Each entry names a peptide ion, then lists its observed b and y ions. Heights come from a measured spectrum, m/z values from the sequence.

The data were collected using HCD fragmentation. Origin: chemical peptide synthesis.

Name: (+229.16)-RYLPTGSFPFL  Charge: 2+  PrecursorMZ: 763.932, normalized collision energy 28
279.1703 14 y2
376.2231 100 y3
386.2713 4 b1
430.7632 2 b5(2+)
459.2740 2 b6(2+)
502.7899 13 b7(2+)
523.2915 10 y4
549.3347 2 b2
576.3242 71 b8(2+)
624.8505 42 b9(2+)
662.4187 17 b3
698.3848 71 b10(2+)
860.5192 2 b5
865.4454 9 y8
917.5406 2 b6
1004.5726 8 b7
1151.6411 47 b8

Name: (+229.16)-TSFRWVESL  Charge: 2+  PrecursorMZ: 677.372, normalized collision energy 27
132.1019 5 y1
219.1339 22 y2
331.2179 13 b1
348.1765 7 y3
361.2133 13 b4(2+)
418.2499 5 b2
447.2449 2 y4
454.2530 11 b5(2+)
503.7872 12 b6(2+)
565.3184 3 b3
568.3085 100 b7(2+)
611.8245 48 b8(2+)
633.3243 3 y5
721.4194 7 b4
936.4938 3 y7
1006.5671 3 b6
1023.5258 7 y8
1135.6097 3 b7

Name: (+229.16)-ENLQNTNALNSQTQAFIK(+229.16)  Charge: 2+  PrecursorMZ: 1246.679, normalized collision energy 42
359.2128 65 b1
376.2757 97 y1
473.2557 100 b2
489.3598 43 y2
586.3398 53 b3
636.4282 38 y3
707.4653 22 y4
714.3984 52 b4
828.4413 31 b5
835.5239 7 y5
929.4890 12 b6
936.5716 9 y6
1043.5319 25 b7
1064.6301 2 y7
1114.5690 15 b8
1151.6622 3 y8
1227.6531 4 b9
1265.7051 3 y9
1341.6960 4 b10

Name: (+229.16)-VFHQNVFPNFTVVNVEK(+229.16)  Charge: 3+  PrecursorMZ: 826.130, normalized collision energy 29
329.2386 24 b1
371.2159 26 b4(2+)
376.2757 79 y1
428.2374 97 b5(2+)
476.3070 12 b2
477.7716 89 b6(2+)
505.3183 78 y2
551.3058 44 b7(2+)
604.3867 33 y3
613.3660 23 b3
656.8536 12 b9(2+)
718.4297 100 y4
730.3878 27 b10(2+)
741.4245 23 b4
780.9117 16 b11(2+)
817.4981 99 y5
830.4459 12 b12(2+)
855.4675 24 b5
916.5665 24 y6
954.5359 69 b6
1017.6142 29 y7
1101.6042 94 b7
1278.7255 11 y9
1375.7783 41 y10

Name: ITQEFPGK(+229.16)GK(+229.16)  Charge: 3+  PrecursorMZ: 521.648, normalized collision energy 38
215.1390 3 b2
343.1976 1 b3
376.2757 10 y1
395.7812 2 y3(2+)
424.2919 10 y4(2+)
433.2972 6 y2
472.2402 3 b4
472.8183 100 y5(2+)
546.3525 30 y6(2+)
610.8738 19 y7(2+)
674.9031 10 y8(2+)
725.4269 4 y9(2+)
847.5765 1 y4
944.6293 3 y5

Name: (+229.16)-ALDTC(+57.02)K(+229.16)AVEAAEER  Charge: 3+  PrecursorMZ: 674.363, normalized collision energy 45
175.1190 100 y1
301.2073 59 b1
304.1616 80 y2
414.2914 23 b2
433.2041 5 y3
504.2412 9 y4
529.3184 68 b3
574.3309 25 b6(2+)
575.2784 39 y5
609.8495 29 b7(2+)
630.3660 14 b4
659.3837 12 b8(2+)
704.3210 12 y6
723.9050 25 b9(2+)
746.8850 5 y11(2+)
759.4235 7 b10(2+)
790.3967 10 b5
794.9421 2 b11(2+)
803.3893 11 y7
804.3984 9 y12(2+)
874.4265 18 y8

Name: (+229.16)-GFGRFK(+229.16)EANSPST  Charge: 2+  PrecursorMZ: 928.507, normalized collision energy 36
207.0975 10 y2
287.1917 15 b1
304.1503 37 y3
391.1823 10 y4
434.2601 12 b2
491.2816 6 b3
576.3581 20 b6(2+)
640.8794 78 b7(2+)
647.3827 13 b4
676.3979 26 b8(2+)
711.8806 7 y11(2+)
733.4194 100 b9(2+)
776.9354 67 b10(2+)
794.4510 15 b5
825.4619 21 b11(2+)
868.9778 40 b12(2+)
1280.7516 5 b7
1465.8317 10 b9

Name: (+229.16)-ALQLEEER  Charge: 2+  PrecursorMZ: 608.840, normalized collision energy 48
175.1190 100 y1
301.2073 82 b1
304.1616 65 y2
414.2914 68 b2
433.2041 20 y3
542.3500 99 b3
562.2467 6 y4
655.4340 21 b4
675.3308 7 y5
784.4766 14 b5
803.3893 4 y6
913.5192 3 b6
916.4734 6 y7

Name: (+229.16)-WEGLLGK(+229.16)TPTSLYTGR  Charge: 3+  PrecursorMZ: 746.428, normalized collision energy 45
175.1190 100 y1
232.1404 19 y2
333.1881 15 y3
416.2495 44 b1
496.2514 21 y4
545.2921 61 b2
602.3136 72 b3
609.3355 14 y5
621.8842 32 b7(2+)
672.4080 30 b8(2+)
676.8904 3 y10(2+)
696.3675 19 y6
705.4011 10 y11(2+)
715.3976 74 b4
761.9432 7 y12(2+)
797.4152 11 y7
814.9742 11 b11(2+)
828.4817 26 b5
846.9959 4 y14(2+)
871.5163 4 b12(2+)
885.5032 21 b6
894.4680 58 y8
911.5172 6 y15(2+)
995.5156 19 y9
1409.7950 10 y11
1522.8790 4 y12

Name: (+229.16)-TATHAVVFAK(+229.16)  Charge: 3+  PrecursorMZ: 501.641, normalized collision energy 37
320.6844 100 b4(2+)
331.2179 2 b1
356.2030 63 b5(2+)
376.2757 28 y1
402.2550 5 b2
405.7372 16 b6(2+)
447.3128 28 y2
455.2714 1 b7(2+)
503.3027 41 b3
594.3813 39 y3
640.3616 8 b4
693.4497 27 y4
711.3987 5 b5
792.5181 8 y5
810.4671 1 b6
863.5552 2 y6

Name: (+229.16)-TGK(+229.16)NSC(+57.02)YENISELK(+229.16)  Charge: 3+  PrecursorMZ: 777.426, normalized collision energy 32
331.2179 7 b1
373.2523 3 b3(2+)
376.2757 31 y1
430.2737 5 b4(2+)
473.7897 9 b5(2+)
489.3598 28 y2
553.8051 16 b6(2+)
618.4024 15 y3
635.3367 20 b7(2+)
699.8580 54 b8(2+)
705.4344 82 y4
756.8795 100 b9(2+)
813.4215 66 b10(2+)
818.5185 18 y5
856.9376 21 b11(2+)
921.4588 29 b12(2+)
932.5614 21 y6
978.0009 14 b13(2+)
1000.5298 10 y13(2+)
1061.6040 11 y7
1224.6674 7 y8
1384.6980 2 y9
1398.7087 7 b8
1471.7300 3 y10

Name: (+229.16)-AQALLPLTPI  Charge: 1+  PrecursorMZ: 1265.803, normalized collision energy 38
229.1547 10 y2
301.2073 14 b1
330.2024 3 y3
429.2659 34 b2
500.3030 86 b3
613.3871 100 b4
726.4711 41 b5
823.5239 2 b6
936.6080 3 b7

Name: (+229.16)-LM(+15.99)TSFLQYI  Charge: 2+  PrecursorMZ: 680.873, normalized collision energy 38
132.1019 11 y1
295.1652 39 y2
343.2543 13 b1
490.2897 5 b2
591.3373 7 b3
678.3694 42 b4
825.4378 100 b5
938.5219 43 b6
1066.5804 27 b7

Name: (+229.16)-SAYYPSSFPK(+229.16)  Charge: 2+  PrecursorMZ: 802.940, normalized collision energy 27
317.2022 18 b1
376.2757 6 y1
388.2393 30 b2
446.2605 3 y6(2+)
473.3285 89 y2
527.7922 3 y7(2+)
551.3027 61 b3
620.3969 12 y3
707.4290 7 y4
714.3660 100 b4
811.4188 3 b5
891.5137 86 y6
898.4508 5 b6
985.4828 8 b7
1054.5770 18 y7
1132.5513 17 b8
1217.6404 8 y8
1288.6775 6 y9